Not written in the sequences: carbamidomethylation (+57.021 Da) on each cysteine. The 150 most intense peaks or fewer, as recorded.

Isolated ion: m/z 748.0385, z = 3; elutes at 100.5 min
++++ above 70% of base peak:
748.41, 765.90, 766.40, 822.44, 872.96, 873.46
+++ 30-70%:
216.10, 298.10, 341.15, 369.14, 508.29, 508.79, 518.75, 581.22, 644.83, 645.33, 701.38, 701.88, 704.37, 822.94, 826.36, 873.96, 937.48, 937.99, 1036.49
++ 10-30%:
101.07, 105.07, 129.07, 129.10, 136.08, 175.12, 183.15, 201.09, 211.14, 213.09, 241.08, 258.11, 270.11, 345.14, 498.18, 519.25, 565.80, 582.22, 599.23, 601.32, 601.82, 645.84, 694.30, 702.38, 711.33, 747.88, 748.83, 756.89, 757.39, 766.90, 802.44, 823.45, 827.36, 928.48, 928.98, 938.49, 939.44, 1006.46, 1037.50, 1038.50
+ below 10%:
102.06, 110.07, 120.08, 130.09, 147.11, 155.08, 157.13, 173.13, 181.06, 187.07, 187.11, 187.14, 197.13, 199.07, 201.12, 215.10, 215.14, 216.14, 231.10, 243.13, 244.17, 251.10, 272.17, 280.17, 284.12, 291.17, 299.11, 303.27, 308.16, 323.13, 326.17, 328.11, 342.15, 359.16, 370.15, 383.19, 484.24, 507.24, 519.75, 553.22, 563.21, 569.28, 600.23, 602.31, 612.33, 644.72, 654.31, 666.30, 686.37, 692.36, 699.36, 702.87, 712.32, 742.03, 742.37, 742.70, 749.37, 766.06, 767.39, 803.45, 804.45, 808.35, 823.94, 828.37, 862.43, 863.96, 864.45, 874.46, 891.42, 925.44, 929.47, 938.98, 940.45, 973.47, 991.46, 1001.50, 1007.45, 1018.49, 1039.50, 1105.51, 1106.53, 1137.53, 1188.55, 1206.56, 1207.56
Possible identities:
* (pyro)-QEGAETLELSADGRPVTTQTR, secure
Monoisotopic mass: 2241.0873 Da; Precursor mass error: +2.8 ppm; Explained intensity: 63%; Organism: Homo sapiens; Observed mass: 2241.094 Da
Fragment annotation: imm(Q) = 101.07; imm(E) = 102.06; internal GA = 129.07; internal LS-CO = 173.13; y1 = 175.12; internal EG = 187.07; internal TL-CO = 187.14; internal PV = 197.13; internal AE = 201.09; internal LS = 201.12; a2 = 213.09; internal TL = 215.14; internal ET = 231.10; b2 = 241.08; internal LE = 243.13; internal EGA = 258.11; a3 = 270.11; b3 = 298.10; b3+i = 299.11; a4 = 341.15; a4+i = 342.15; internal GAET = 359.16; b4 = 369.14; b4+i = 370.15; b5 = 498.18; y9²⁺ = 508.29; y9²⁺+i = 508.79; y10²⁺ = 565.80; b6-H2O = 581.22; b6-H2O+i = 582.22; b6 = 599.23; b6+i = 600.23; y11²⁺ = 601.32; y11²⁺+i = 601.82; y12²⁺ = 644.83; y12²⁺+i = 645.33; y12²⁺+2i = 645.84; b7-H2O = 694.30; y13²⁺ = 701.38; y13²⁺+i = 701.88; y13²⁺+2i = 702.38; precursor-H2O³⁺ = 742.03; precursor-H2O³⁺+i = 742.37; precursor-H2O³⁺+2i = 742.70; y14-H2O²⁺ = 756.89; y14-H2O²⁺+i = 757.39; y14²⁺ = 765.90; y14²⁺+i = 766.40; y14²⁺+2i = 766.90; y14²⁺+3i = 767.39; y7 = 802.44; y7+i = 803.45; y7+2i = 804.45; y15²⁺ = 822.44; y15²⁺+i = 822.94; y16-H2O²⁺ = 863.96; y16-H2O²⁺+i = 864.45; y16²⁺ = 872.96; y16²⁺+i = 873.46; y16²⁺+2i = 873.96; y16²⁺+3i = 874.46; y17-H2O²⁺ = 928.48; y17-H2O²⁺+i = 928.98; y17²⁺ = 937.48; y17²⁺+i = 937.99; y17²⁺+2i = 938.49; y17²⁺+3i = 938.98

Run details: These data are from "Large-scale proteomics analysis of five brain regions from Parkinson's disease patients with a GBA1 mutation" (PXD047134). Sample: Homo sapiens. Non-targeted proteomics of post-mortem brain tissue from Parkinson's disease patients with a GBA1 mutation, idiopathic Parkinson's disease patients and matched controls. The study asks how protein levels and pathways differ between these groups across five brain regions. enzyme=trypsin. Fragment spectra were generated by HCD and measured on Q Exactive HF.